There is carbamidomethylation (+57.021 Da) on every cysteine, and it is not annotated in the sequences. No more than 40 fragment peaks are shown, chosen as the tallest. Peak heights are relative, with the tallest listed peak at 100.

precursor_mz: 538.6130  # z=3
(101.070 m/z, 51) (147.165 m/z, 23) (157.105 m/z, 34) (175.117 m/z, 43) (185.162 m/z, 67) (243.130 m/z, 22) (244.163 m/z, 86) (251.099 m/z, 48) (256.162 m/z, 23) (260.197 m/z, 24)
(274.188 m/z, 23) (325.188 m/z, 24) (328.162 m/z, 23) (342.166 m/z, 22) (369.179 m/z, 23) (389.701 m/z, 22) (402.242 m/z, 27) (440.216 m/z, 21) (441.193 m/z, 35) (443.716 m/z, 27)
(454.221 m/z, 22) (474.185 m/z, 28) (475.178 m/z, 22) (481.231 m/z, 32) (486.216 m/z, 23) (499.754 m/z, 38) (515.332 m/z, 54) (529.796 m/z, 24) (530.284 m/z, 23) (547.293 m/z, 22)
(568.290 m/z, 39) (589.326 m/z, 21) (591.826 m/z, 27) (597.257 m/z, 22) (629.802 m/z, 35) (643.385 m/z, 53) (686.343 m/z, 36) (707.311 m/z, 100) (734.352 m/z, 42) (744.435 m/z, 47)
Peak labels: {"101.070": "immonium Q", "175.117": "y1", "328.162": "int AQQ", "402.242": "y3", "486.216": "b5", "515.332": "y4", "597.257": "b6-NH3", "643.385": "y5", "744.435": "y6"}
Top candidate: EDGLAQQQTQLNLR
ID confidence: 90%
Could also be: n/a
Mods: none
Formula: C66H112N22O25
Monoisotopic mass: 1612.8169 Da
Precursor error: +0.2 ppm
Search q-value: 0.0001
Taxon: Homo sapiens
Neutral mass: 1612.817 Da

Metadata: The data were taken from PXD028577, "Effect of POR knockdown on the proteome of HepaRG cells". Taxonomy: Homo sapiens. Sample conditions: strain: HepaRG; material: differentiated HepaRG cells. For digestion, trypsin was used. MS instrument: 6550 iFunnel Q-TOF LC/MS.